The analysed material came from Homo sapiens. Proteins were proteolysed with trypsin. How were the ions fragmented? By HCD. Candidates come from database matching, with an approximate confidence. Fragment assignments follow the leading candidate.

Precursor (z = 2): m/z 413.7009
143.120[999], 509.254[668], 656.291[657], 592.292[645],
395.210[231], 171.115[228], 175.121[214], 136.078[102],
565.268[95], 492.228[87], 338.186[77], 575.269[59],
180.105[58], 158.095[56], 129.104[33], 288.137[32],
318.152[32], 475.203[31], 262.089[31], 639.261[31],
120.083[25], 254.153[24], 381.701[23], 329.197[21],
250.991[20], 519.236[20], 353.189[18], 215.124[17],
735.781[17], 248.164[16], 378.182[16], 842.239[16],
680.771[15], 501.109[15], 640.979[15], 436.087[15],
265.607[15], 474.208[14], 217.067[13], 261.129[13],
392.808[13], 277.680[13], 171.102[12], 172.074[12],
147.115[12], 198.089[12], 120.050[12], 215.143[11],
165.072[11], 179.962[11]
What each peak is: 175.121 is y1 +R | 338.186 is y2 +Y | 395.210 is y3 +G | 509.254 is y4 +N | 656.291 is y5 +M(ox) | 171.115 is b2 +GL | 318.152 is b3 +M(ox) | 158.095 is y1-NH3 | 378.182 is y3-NH3 | 492.228 is y4-NH3 | 592.292 is y5-CH4SO | 639.261 is y5-NH3 | 254.153 is b3-CH4SO | 143.120 is a2 | 381.701 is precursor-CH4SO++ | 172.074 is int(NG) | 261.129 is int(LM(ox)) | 262.089 is int(M(ox)N) | 136.078 is immonium Y
Rank 1: GLM(ox)NGYR
Confidence in the match: very high, 99%
Chemical formula: C34H55N11O11S | Share of listed intensity explained: 86% | Bonds covered: 5 of 6 | Protein match: Caprin-1 (CAPRIN1, Q14444) | Location: 620-626 | Measured neutral mass: 825.387 Da | Order taken from the database: G1-L2